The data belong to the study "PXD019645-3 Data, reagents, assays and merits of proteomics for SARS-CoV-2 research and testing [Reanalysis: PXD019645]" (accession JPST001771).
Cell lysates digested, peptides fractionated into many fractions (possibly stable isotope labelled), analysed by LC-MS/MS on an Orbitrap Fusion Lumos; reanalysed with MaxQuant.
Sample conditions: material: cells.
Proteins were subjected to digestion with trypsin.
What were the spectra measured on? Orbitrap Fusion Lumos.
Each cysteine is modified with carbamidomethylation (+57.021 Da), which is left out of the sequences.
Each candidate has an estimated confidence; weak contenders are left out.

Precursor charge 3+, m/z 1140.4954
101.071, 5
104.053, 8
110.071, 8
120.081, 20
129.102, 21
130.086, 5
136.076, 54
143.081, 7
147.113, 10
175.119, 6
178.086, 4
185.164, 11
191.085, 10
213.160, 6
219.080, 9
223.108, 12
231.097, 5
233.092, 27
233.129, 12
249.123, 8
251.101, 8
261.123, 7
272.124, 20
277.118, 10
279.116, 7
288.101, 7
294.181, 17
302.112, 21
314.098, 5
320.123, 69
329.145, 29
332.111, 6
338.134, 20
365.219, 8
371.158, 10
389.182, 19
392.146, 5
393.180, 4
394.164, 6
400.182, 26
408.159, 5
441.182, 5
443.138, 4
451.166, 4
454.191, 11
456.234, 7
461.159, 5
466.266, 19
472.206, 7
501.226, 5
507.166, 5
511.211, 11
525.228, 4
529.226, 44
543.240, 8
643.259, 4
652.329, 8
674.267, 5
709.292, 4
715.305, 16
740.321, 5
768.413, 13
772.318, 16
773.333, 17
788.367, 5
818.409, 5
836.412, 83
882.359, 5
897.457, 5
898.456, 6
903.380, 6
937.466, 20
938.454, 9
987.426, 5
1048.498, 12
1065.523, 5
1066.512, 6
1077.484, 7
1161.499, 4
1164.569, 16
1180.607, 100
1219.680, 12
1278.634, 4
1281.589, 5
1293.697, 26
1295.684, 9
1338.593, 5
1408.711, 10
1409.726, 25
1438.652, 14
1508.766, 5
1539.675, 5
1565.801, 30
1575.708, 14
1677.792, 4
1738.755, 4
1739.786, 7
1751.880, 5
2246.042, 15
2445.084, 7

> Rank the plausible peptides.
{"YSSMFEDDTVTEYIYHCNVQTPSGETAFK": "99%"}

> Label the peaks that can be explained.
836.412 y8, 320.123 b3-H2O, 136.076 imm Y, 233.092 b2-H2O, 129.102 y1-H2O, 937.466 y9, 120.081 imm F, 338.134 b3, 466.266 y4, 294.181 y2, 1164.569 y11, 1438.652 y13, 1575.708 y14, 1048.498 y10-NH3, 223.108 a2, 511.211 internal HCNV, 371.158 internal PSGE, 147.113 y1, 365.219 y3, 543.240 internal PSGETA, 110.071 imm H, 104.053 imm M, 652.329 y6, 251.101 b2, 472.206 internal PSGET, 394.164 internal TEY, 332.111 internal DDT, 392.146 internal FED, 461.159 internal YHC, 1065.523 y10, 408.159 internal MFE, 130.086 y1-NH3, 788.367 y14++, 101.071 imm Q, 818.409 y8-H2O, 314.098 internal DDT-H2O, 1278.634 y12, 451.166 b4-H2O

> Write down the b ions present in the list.
b2 and b3.